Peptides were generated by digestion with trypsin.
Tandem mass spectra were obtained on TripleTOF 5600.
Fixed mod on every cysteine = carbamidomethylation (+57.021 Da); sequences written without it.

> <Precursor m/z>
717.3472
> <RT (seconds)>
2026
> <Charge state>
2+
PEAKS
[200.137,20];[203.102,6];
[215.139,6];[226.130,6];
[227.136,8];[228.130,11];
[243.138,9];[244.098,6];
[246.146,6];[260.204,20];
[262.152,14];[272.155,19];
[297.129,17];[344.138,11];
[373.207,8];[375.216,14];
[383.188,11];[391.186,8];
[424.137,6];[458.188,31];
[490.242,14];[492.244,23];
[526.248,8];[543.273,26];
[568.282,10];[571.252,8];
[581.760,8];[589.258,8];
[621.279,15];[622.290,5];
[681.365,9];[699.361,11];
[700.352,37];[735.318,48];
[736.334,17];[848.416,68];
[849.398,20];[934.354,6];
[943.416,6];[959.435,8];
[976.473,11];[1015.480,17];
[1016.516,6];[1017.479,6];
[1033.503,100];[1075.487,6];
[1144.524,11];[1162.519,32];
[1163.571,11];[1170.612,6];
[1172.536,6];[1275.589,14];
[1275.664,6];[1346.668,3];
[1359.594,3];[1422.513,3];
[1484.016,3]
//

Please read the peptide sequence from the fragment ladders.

The precursor, m/z 717.3472 with charge state 2+, has neutral mass 1432.680 Da.

Series: y; read from: C-terminus; start: water plus a proton (19.018):
y2 262.152: +243.134 = a gap that may be D + K, or R + S (this step gives no order)
y3 391.186: +129.034 = E
y4 492.244: +101.058 = T
y5 621.279: +129.035 = E
y6 735.318: +114.039 = N
y7 848.416: +113.098 = L/I
y8 976.473: +128.057 = Q
y9 1033.503: +57.030 = G
y ion 1346.668: +313.165 = residues left unassigned
Difference between MH+ and the last y ion: 87.02 = S

We read the b series from the N-terminus, starting from a proton (1.007):
b ion 272.155: +271.148 = a gap that may be D + R (this step gives no order)
b ion 699.361: +427.206 = residues left unassigned
b ion 1172.536: +473.175 = residues left unassigned
Remaining mass between the last b ion and MH+ - H2O: 243.14 = a gap that may be D + K, or R + S (this step gives no order)

From b 272.155, y 1346.668 and the neutral mass: 184.13 = a gap that may be A + L/I (this step gives no order)
From b 272.155, y 1033.503 and the neutral mass: 129.04 = E

Putting the steps together: S[184.13 Da]EGQLNETE[243.134 Da]. This is not a full sequence. Leu and Ile weigh the same, so both are written L.

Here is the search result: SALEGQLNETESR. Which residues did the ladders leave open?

- AL: calculated 184.121, observed 184.13
- SR: calculated 243.133, observed 243.134
Calculated mass 1432.679 Da; observed 1432.680 Da.

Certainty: 0.99
Ions assigned: 262.152: y2, 391.186: y3, 492.244: y4, 621.279: y5, 735.318: y6, 848.416: y7, 976.473: y8, 1033.503: y9, 1162.519: y10, 581.760: y10++, 1275.589: y11, 1346.668: y12, 272.155: b3, 699.361: b7, 1172.536: b11, 959.435: y8-NH3, 1015.480: y9-H2O, 1144.524: y10-H2O, 383.188: b4-H2O, 568.282: b6-H2O, 681.365: b7-H2O, 200.137: internal LN-CO, 228.130: internal LN